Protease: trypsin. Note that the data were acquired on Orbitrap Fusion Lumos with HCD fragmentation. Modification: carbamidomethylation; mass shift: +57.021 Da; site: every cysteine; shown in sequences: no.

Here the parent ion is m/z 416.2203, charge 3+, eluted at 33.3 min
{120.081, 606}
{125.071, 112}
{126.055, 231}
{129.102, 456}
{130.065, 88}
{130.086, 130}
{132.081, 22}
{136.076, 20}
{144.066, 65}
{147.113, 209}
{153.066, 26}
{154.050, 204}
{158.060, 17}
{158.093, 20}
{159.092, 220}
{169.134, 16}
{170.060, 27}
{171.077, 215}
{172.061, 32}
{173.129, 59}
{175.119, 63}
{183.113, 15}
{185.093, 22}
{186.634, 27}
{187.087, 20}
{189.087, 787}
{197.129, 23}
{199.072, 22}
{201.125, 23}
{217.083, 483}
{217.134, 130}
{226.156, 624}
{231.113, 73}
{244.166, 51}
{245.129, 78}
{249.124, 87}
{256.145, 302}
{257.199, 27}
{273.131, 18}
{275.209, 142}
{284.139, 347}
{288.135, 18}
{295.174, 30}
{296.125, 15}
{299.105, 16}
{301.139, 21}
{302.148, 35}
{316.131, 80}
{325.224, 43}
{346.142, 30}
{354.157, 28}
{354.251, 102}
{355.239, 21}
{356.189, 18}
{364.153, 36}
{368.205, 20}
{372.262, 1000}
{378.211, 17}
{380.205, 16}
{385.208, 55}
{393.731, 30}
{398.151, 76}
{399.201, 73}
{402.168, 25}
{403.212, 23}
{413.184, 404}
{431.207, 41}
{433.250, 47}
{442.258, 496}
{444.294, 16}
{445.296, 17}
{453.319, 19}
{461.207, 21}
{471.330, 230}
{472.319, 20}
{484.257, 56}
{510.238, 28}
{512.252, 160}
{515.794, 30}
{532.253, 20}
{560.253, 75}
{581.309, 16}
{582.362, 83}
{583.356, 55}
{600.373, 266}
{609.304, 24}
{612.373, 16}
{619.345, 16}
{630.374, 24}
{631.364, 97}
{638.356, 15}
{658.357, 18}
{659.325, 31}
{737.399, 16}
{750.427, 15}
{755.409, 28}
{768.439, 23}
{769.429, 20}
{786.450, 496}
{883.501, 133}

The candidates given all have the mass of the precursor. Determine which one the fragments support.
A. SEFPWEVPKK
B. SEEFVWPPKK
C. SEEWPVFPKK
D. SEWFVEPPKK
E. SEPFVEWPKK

SEFPWEVPKK, listed as A. Matches among the b and y ions: 14 for A, 6 for B, 6 for C, 6 for D and 9 for E.

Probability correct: 99%
Ion assignments: 120.08 is imm F, 129.10 is y1-H2O, 130.09 is y1-NH3, 147.11 is y1, 159.09 is imm W, 169.13 is internal VP-CO, 186.63 is y3²⁺, 189.09 is a2, 197.13 is internal VP, 199.07 is b2-H2O, 217.08 is b2, 217.13 is internal FP-CO, 226.16 is internal PK, 245.13 is internal FP, 256.15 is internal PW-CO, 257.20 is y2-H2O, 275.21 is y2, 284.14 is internal PW, 288.14 is internal WE-CO, 295.17 is y7³⁺, 316.13 is internal WE, 325.22 is internal VPK, 346.14 is b3-H2O, 354.25 is y3-H2O, 355.24 is y3-NH3, 364.15 is b3, 372.26 is y3, 393.73 is y6²⁺, 413.18 is internal PWE, 431.21 is internal FPW, 433.25 is y7-H2O²⁺, 442.26 is y7²⁺, 453.32 is y4-H2O, 461.21 is b4, 471.33 is y4, 512.25 is internal PWEV, 515.79 is y8²⁺, 560.25 is internal EFPW, 582.36 is y5-H2O, 583.36 is y5-NH3, 600.37 is y5, 609.30 is internal PWEVP, 737.40 is internal PWEVPK, 768.44 is y6-H2O, 769.43 is y6-NH3, 786.45 is y6, 883.50 is y7